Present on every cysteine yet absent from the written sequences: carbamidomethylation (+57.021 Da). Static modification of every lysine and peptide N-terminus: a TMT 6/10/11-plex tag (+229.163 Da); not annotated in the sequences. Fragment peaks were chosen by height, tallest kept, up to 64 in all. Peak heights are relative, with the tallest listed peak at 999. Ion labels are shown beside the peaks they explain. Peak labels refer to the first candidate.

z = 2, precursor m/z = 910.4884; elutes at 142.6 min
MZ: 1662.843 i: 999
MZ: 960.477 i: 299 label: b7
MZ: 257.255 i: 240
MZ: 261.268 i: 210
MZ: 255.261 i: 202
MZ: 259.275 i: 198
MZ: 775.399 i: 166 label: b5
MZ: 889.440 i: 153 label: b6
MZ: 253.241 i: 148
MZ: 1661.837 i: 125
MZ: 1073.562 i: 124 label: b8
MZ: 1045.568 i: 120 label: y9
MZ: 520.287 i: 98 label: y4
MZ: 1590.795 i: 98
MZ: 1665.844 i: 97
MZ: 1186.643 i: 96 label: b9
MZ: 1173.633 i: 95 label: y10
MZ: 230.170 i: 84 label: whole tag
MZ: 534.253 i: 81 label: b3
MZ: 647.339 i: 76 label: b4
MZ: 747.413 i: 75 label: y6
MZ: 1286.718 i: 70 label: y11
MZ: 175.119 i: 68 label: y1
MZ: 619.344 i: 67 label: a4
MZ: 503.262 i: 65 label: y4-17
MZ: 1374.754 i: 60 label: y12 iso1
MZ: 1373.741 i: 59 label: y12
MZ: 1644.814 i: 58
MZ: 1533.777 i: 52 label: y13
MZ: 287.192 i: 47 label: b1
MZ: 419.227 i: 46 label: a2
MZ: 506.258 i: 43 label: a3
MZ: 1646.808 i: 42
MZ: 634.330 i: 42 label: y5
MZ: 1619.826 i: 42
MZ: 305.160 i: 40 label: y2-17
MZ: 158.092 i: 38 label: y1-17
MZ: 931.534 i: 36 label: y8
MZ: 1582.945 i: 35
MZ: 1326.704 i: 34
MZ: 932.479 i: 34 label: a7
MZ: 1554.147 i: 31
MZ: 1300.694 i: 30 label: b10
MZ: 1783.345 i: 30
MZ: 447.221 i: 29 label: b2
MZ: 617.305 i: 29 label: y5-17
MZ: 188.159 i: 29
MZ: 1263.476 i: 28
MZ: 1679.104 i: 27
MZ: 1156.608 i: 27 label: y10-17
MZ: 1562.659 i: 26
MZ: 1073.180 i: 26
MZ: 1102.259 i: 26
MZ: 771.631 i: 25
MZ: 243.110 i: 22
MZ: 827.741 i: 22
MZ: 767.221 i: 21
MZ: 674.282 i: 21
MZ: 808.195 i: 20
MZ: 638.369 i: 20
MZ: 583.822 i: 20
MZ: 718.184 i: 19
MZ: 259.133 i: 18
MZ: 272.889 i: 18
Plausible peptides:
  GCSLQNAILNPTFR (99%)
Precursor error: +0.5 ppm; Explained intensity: 44%; Cleavages seen: 11 of 13; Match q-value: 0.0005

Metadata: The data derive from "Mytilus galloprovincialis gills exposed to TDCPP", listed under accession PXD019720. Sample from Mytilus galloprovincialis. Recorded for this sample: run type: fraction series; material: gills; mixed conditions: control, solvent control (acetone) and TDCPP 10 µg/L at 7 and 28 days; extract: high pH reversed-phase peptide fraction; fraction: fraction 8. The protein sample was treated with trypsin for digestion. Instrument: LTQ Orbitrap Elite.